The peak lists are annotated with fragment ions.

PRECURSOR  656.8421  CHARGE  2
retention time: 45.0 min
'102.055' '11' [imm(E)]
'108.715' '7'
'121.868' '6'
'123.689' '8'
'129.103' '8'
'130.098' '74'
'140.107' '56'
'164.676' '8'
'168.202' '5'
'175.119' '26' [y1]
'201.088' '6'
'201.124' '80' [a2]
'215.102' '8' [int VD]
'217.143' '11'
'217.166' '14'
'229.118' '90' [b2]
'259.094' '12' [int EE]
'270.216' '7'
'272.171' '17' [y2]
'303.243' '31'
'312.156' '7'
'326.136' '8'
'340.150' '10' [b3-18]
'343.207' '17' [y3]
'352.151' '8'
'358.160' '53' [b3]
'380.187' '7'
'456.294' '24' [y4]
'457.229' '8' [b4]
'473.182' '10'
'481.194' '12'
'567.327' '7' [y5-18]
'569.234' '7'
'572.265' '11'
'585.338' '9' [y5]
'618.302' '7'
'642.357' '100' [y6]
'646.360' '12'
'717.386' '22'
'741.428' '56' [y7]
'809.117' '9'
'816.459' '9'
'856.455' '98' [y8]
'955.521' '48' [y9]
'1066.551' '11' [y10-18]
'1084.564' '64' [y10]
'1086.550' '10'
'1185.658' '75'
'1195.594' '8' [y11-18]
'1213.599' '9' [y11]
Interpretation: VEEVDVGEIAPR (secure, 99%)
Modifications: none
Calculated monoisotopic mass: 1311.6670 Da
Share of listed intensity explained: 63%
Taxon: Homo sapiens
Measured neutral mass: 1311.670 Da
Residues the ladder does not order: none

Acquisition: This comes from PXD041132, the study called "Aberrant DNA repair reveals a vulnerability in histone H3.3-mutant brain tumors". Sampled organism(s): Homo sapiens. Protease for the digest: trypsin. Instrument: Q Exactive HF, HCD.